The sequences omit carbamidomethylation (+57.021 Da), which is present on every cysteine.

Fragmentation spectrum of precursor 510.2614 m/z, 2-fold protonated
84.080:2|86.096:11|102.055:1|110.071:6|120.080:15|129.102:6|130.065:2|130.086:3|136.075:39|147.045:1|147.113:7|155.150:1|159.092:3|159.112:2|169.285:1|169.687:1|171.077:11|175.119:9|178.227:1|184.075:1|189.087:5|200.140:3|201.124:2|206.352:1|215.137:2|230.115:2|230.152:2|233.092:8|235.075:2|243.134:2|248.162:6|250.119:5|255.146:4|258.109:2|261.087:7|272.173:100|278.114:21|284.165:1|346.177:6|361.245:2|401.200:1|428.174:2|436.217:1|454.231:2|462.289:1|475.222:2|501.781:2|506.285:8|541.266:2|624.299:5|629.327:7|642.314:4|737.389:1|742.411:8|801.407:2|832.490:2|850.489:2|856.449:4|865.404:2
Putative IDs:
#1 YNIELDPR, confident, 99%
Mods: none
Formula: C45H70N12O15
Calculated monoisotopic mass: 1018.5084 Da
Precursor error: -0.1 ppm
Explained intensity: 60%
Backbone bonds with an ion: 5 of 7
Measured neutral mass: 1018.508 Da
Labelled peaks: {"272.17": "y2", "136.08": "imm(Y)", "278.11": "b2", "86.10": "imm(L/I)", "175.12": "y1", "742.41": "y6", "261.09": "b2-NH3", "629.33": "y5", "250.12": "a2", "255.15": "y2-NH3", "856.45": "y7", "215.14": "IE-CO internal", "243.13": "IE internal", "102.06": "imm(E)"}

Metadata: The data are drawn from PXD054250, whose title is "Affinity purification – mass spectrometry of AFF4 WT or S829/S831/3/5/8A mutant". Organism(s): Homo sapiens. Conditions of this sample: strain: HEK293T; material: cells; treatment: insulin; dose: 100 nM; time: 30 min; extract: anti-FLAG immunoprecipitation. Digestion of the proteins employed trypsin. Mass spectrometer: Orbitrap Fusion Lumos. Note that fragments of known charge are reported as if singly charged.